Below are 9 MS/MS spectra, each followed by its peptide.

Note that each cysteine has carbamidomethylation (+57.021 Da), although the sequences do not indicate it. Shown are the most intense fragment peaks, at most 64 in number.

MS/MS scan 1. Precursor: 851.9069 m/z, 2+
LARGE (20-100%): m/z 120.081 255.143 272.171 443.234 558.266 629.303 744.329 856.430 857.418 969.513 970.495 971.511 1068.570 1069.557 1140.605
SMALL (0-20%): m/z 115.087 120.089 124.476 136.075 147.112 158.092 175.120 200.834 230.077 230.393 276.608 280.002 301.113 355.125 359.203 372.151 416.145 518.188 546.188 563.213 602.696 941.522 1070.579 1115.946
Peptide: FDDNAAVIIN[Deamidated]ADGNPR [confident, 99%]
Modified residues: deamidation on N10 | Chemical formula: C72H111N21O27 | Explained intensity: 72% | Organism: Synechococcus elongatus | Neutral mass: 1701.799 Da
Peak labels: immonium F 120.081, y1-NH3 158.092, y1 175.120, internal DN 230.077, y2-NH3 255.143, y2 272.171, internal DNA 301.113, internal DNAA 372.151, internal DDNA 416.145, y4 443.234, b5-NH3 546.188, y5 558.266, b5 563.213, y6 629.303, y7 744.329, y8 857.418, y9 970.495, y10 1069.557, y11 1140.605

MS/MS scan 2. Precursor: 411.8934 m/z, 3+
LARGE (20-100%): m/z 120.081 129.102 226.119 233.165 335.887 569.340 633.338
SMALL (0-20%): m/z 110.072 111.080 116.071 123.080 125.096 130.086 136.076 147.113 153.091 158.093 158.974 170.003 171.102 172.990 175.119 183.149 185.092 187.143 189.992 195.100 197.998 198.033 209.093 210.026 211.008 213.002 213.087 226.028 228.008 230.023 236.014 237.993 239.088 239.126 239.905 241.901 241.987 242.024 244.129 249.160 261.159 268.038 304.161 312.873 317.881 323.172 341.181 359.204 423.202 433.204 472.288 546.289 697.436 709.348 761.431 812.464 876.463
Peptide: IFPDKPITM[Oxidation]R [confident, 99%]
Modified residues: oxidation on M9 | Chemical formula: C56H92N14O15S | Explained intensity: 49% | Organism: Synechococcus elongatus | Neutral mass: 1232.658 Da
Peak labels: immonium F 120.081, y1-NH3 158.093, y1 175.119, a2 233.165, b2 261.159, b6-NH3++ 341.181, y3-CH4SO 359.204, y3 423.202, y4-CH4SO 472.288, y5-CH4SO 569.340, y5 633.338, y6-CH4SO 697.436, y6 761.431, y7-CH4SO 812.464, y7 876.463

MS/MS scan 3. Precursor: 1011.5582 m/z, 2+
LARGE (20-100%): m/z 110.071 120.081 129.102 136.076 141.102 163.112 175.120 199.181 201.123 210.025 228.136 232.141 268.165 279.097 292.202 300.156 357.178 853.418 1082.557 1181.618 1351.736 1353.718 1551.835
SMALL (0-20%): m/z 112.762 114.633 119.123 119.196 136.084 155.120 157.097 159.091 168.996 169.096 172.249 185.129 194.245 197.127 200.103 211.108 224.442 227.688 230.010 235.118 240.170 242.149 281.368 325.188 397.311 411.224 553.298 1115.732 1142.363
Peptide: EVGALTVGIVTKPFTFEGR picked at isotope +1 [probable, 90%]
Modified residues: none | Chemical formula: C93H149N23O27 | Explained intensity: 43% | Organism: Synechococcus elongatus | Neutral mass: 2021.102 Da (M+1 peak)
Peak labels: immonium F 120.081, y1 175.120, a2 201.123, b2-H2O 211.108, internal VGA 228.136, y2 232.141, internal GAL 242.149, b4 357.178, b6-H2O 553.298, y7 853.418, y9 1082.557, y10 1181.618, y12 1351.736, y14 1551.835

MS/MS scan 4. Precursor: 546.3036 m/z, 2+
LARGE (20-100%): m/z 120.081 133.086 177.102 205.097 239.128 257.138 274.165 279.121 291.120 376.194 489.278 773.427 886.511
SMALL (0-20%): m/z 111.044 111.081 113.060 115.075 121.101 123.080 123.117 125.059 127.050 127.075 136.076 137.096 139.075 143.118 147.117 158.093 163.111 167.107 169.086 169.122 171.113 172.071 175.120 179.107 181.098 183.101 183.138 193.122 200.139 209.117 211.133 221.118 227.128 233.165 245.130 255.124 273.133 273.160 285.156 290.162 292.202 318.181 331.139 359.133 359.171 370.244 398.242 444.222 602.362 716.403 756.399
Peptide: GFLGNLLSNR picked at isotope +1 [confident, 99%]
Modified residues: none | Chemical formula: C48H79N15O14 | Explained intensity: 54% | Organism: Synechococcus elongatus | Neutral mass: 1090.593 Da (M+1 peak)
Peak labels: immonium F 120.081, internal LG-CO 143.118, y1-NH3 158.093, internal LG 171.113, internal GN 172.071, y1 175.120, a2 177.102, b2 205.097, internal LGN 285.156, b3 318.181, y3-NH3 359.171, y3 376.194, internal LGNL 398.242, y4 489.278, y5 602.362, y6 716.403, y7-NH3 756.399, y7 773.427, y8 886.511

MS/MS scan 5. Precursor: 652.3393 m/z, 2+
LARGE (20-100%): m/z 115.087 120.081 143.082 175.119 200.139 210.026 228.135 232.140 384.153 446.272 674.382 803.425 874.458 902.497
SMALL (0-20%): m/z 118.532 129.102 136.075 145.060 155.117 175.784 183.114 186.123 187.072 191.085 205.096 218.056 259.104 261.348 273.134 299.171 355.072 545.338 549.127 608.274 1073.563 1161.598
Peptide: AASGNVEEVSALR picked at isotope +1 [confident, 99%]
Modified residues: none | Chemical formula: C53H91N17O21 | Explained intensity: 47% | Organism: Synechococcus elongatus | Neutral mass: 1302.664 Da (M+1 peak)
Peak labels: a2 115.087, b2 143.082, internal SG 145.060, y1 175.119, internal SGN 259.104, b5-NH3 384.153, y4 446.272, y5 545.338, y6 674.382, y7 803.425, y8 902.497, y10 1073.563

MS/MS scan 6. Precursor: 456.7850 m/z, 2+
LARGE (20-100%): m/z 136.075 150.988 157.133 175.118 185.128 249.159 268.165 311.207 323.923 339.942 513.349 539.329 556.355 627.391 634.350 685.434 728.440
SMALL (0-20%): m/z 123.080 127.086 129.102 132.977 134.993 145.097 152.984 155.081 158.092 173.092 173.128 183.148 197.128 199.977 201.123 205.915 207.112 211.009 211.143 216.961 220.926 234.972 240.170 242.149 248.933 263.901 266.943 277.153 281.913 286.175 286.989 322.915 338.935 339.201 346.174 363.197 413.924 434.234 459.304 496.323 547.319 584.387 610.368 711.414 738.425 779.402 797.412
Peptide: ALTAPLK[Carbamyl]R [probable, 90%]
Modified residues: carbamylation on K7 | Chemical formula: C40H73N13O11 | Explained intensity: 45% | Neutral mass: 911.555 Da
Peak labels: internal TA-CO 145.097, internal TA-H2O 155.081, a2 157.133, y1-NH3 158.092, internal TA 173.092, y1 175.118, internal PL-CO 183.148, b2 185.128, internal PL 211.143, b3-H2O 268.165, b3 286.175, b4-H2O 339.201, y3 459.304, y4-NH3 539.329, y4 556.355, y5-NH3 610.368, y5 627.391, y6-NH3 711.414, y6 728.440

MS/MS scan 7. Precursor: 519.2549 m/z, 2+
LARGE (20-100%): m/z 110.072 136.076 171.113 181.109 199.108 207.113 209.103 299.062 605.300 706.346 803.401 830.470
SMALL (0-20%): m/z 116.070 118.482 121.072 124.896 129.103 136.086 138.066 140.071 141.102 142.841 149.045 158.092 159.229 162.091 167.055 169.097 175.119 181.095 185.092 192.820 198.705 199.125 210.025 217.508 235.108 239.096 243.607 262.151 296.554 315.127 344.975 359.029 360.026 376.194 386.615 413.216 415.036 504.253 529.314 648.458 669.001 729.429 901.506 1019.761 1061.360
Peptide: YAPTTQNSR [confident, 99%]
Modified residues: none | Chemical formula: C43H68N14O16 | Explained intensity: 52% | Organism: Synechococcus elongatus | Neutral mass: 1036.495 Da
Peak labels: immonium Y 136.076, internal AP-CO 141.102, y1-NH3 158.092, internal AP 169.097, internal PT-CO 171.113, y1 175.119, internal PT 199.108, a2 207.113, b2 235.108, y2 262.151, y3 376.194, y4 504.253, y5 605.300, y6 706.346, y7 803.401

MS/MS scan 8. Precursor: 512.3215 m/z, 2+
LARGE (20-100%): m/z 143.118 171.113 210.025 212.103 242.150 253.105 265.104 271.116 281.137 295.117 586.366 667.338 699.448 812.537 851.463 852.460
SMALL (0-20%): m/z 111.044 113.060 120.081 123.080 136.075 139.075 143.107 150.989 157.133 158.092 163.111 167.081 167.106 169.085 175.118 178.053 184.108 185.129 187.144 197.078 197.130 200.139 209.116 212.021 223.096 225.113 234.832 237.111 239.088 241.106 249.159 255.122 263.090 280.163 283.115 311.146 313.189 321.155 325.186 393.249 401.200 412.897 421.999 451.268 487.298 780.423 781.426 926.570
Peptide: PNILVVNVR [confident, 99%]
Modified residues: none | Chemical formula: C46H82N14O12 | Explained intensity: 26% | Organism: Synechococcus sp. | Neutral mass: 1022.628 Da
Peak labels: y1-NH3 158.092, y1 175.118, a2 184.108, b2 212.103, b3 325.186, y4 487.298, y5 586.366, y6 699.448, y7 812.537, y8 926.570

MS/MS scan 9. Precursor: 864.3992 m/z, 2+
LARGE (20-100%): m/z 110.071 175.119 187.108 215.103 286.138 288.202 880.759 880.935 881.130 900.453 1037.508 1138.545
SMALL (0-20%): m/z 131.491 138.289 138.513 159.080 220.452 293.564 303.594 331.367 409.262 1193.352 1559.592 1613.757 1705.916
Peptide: DVASDTTHGSTHTELR picked at isotope +1 [probable, 90%]
Modified residues: none | Chemical formula: C69H111N23O29 | Explained intensity: 61% | Neutral mass: 1726.784 Da (M+1 peak)
Peak labels: immonium H 110.071, y1 175.119, a2 187.108, b2 215.103, b3 286.138, y2 288.202, y8 900.453, y9 1037.508, y10 1138.545

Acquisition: The sample was sourced from Synechococcus elongatus PCC 7942 = FACHB-805. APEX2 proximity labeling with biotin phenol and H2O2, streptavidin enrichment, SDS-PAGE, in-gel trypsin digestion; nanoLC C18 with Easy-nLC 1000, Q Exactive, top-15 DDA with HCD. Proteolysis: trypsin. Tandem mass spectra were obtained on Q Exactive. Charge deconvolution was applied to those fragments whose charge was readable.